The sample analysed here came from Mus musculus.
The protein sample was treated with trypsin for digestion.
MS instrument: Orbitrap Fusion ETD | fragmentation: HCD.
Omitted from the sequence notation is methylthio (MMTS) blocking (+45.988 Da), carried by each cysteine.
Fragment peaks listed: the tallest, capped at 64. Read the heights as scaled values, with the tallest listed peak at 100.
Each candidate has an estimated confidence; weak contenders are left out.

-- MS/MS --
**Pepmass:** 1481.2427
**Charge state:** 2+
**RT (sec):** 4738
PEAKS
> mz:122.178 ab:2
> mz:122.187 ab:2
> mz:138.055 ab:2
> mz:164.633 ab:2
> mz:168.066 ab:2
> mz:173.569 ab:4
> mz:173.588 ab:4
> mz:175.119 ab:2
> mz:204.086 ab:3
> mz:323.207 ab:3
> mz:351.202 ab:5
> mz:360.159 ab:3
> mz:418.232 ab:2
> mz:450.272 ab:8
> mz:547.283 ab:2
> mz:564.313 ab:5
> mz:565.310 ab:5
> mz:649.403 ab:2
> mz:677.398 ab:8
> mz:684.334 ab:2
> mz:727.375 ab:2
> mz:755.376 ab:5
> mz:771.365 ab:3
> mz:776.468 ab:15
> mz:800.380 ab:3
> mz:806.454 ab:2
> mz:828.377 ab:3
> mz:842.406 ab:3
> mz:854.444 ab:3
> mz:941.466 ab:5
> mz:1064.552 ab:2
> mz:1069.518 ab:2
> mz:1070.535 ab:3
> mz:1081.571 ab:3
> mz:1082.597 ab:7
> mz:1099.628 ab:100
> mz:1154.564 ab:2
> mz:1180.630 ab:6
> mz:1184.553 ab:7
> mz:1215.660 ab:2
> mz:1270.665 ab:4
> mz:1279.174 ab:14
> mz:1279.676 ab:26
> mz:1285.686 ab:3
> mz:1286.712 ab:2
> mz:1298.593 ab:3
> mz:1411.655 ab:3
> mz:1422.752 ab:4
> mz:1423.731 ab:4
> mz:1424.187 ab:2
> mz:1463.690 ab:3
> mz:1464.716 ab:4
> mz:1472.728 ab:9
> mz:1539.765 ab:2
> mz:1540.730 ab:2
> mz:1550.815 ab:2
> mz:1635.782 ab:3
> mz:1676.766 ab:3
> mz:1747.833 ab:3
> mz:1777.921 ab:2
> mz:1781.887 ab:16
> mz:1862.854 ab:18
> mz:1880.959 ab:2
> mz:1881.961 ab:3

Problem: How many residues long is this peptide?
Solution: 25 amino acid residues.

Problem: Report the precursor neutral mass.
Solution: 2960.471 Da [(m/z − 1.00728) × 2].

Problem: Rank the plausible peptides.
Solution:
* DLMLMSHLQDNIQHADPPVQILYNR (confident)

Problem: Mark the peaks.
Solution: y1 = 175.119; b3 = 360.159; y4 = 565.310; a7 = 800.380; y6 = 806.454; b7 = 828.377; b8 = 941.466; b9 = 1069.518; y9-17 = 1082.597; y9 = 1099.628; b10 = 1184.553; y11 = 1285.686; b11 = 1298.593; y12 = 1422.752; y24^2+ = 1423.731; precursor-17^2+ = 1472.728; y13 = 1550.815; b15 = 1747.833; y15 = 1777.921; b16 = 1862.854

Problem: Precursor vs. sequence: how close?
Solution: The deviation from the calculated m/z of 1481.2391 is +2.4 ppm.

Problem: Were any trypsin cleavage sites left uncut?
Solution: The peptide contains none.

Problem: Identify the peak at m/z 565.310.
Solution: You are looking at y4 at m/z 565.310, which corresponds to the last 4 residues (LYNR), charge 1+.